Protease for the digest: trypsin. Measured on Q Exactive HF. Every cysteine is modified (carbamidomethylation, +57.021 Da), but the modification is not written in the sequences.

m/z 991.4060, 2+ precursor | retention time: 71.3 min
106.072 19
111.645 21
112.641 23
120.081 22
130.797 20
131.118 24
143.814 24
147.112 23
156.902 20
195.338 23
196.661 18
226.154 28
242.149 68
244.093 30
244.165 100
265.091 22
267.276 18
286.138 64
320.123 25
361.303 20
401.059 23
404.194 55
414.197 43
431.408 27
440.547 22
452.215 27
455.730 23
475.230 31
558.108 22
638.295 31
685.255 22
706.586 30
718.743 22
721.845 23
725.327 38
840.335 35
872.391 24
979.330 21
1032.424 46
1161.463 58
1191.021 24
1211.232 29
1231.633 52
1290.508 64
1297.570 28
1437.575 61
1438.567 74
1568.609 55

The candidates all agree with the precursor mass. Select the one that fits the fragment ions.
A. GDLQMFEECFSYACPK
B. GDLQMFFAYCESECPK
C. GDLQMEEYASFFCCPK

Answer: A
Matched b and y ions: 14 for A, 8 for B and 7 for C.

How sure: very strong, 99%
Annotation:
  147.112 y1 +K
  244.165 y2 +P
  404.194 y3 +C
  475.230 y4 +A
  638.295 y5 +Y
  725.327 y6 +S
  872.391 y7 +F
  1032.424 y8 +C
  1161.463 y9 +E
  1290.508 y10 +E
  1437.575 y11 +F
  1568.609 y12 +M
  286.138 b3 +GDL
  414.197 b4 +Q
  226.154 y2-H2O
  840.335 y13-NH3++
  242.149 int(LQ)
  120.081 immonium F
  1438.567 y11 isotope